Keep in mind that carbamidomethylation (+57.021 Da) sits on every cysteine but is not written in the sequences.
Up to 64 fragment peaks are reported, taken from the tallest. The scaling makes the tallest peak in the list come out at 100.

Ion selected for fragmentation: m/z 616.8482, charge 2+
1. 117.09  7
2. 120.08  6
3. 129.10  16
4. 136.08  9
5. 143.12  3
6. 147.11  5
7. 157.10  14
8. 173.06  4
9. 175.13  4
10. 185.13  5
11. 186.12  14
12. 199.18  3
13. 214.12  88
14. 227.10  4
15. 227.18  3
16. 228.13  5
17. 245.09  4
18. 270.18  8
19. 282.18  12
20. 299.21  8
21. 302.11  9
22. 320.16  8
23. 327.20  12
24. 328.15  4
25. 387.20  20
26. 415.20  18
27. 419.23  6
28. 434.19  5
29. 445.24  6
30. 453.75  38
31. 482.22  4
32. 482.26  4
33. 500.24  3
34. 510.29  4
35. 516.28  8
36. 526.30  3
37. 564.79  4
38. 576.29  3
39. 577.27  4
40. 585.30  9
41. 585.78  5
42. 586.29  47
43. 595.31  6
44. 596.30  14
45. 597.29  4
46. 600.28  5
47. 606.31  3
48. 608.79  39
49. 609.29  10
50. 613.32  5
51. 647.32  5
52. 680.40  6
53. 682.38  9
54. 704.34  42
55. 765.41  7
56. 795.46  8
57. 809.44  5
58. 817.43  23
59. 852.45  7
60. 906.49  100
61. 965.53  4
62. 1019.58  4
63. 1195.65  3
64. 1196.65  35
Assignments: y1+ +K = 147.11, y6+ = 680.40, y7+ +E = 809.44, y8+ +P = 906.49, y8++ = 453.75, y9+ +I = 1019.58, y9++ = 510.29, b2+ +(+43.01)-GI = 214.12, b3+ +I = 327.20, y1-H2O+ = 129.10, a2+ = 186.12, a3+ = 299.21, internal PET = 328.15, internal PETAT = 500.24, internal PETATL = 613.32, imm F = 120.08
Putative peptide: (+43.01)-GIIPETATLFK (99%)
Modifications: carbamylation on the N-terminus | Elemental formula: C57H93N13O17 | Calculated mass: 1231.6812 Da | Mass error: +0.5 ppm | Matched intensity: 40% | Bonds covered: 5 of 10 | Protein's organism: Homo sapiens | Measured neutral mass: 1231.682 Da

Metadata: In terms of species, the sample is from Homo sapiens. The sample: material: cells; strain: 143B.TK- and its rho0 derivative (mixed); method: SILAC labelling, Q Exactive; silac mix: rho0 cells versus parental 143B.TK- cells. For digestion, trypsin was used. The data were collected using HCD fragmentation.